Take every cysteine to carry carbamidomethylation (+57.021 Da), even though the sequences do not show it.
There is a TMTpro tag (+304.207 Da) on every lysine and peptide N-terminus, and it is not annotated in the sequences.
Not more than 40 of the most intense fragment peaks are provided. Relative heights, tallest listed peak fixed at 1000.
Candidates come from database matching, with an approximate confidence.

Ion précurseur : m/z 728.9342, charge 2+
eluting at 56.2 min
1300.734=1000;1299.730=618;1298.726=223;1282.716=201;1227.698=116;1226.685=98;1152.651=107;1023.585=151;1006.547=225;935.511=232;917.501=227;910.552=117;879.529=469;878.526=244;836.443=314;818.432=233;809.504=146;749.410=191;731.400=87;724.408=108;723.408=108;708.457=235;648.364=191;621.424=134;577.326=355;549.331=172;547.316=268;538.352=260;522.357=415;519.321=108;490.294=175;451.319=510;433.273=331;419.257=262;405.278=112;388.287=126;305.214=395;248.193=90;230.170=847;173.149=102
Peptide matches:
1. NQTTSVAK, near certain
PTMs: only the fixed ones
Elemental formula: C50[13C]14H111N13[15N]4O20
Bonds covered: 7 of 7
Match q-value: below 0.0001
Order not fixed by the main ion series: none
Peaks accounted for:
y1+ 451.319
y2+ 522.357
y3+ 621.424
y4+ 708.457
y5+ 809.504
y6+ 910.552
b1+ 419.257
b2+ 547.316
b3+ 648.364
b4+ 749.410
b5+ 836.443
b6+ 935.511
b7+ 1006.547
b4-H2O+ 731.400
b5-H2O+ 818.432
b6-H2O+ 917.501
a2+ 519.321
tag ion 305.214

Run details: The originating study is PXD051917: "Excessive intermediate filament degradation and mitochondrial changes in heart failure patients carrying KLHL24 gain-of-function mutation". Sample origin: Homo sapiens. Cleaved with trypsin. Fragmentation was carried out by HCD, with Orbitrap Exploris 480 as the instrument.